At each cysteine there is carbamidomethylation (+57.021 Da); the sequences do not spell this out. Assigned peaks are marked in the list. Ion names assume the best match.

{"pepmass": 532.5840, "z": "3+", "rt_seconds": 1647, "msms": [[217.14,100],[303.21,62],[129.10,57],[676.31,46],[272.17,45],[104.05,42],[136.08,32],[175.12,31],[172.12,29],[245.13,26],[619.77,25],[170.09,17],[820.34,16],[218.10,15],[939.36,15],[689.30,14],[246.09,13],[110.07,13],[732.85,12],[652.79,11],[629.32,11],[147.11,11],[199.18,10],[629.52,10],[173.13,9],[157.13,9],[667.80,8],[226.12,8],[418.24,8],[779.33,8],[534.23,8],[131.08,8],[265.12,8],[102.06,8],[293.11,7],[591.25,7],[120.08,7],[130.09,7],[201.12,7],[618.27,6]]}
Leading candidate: no confident match
Precursor neutral mass: 1594.730 Da

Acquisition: Organism(s): Homo sapiens. Digestion was done with trypsin. How were the ions fragmented? By HCD.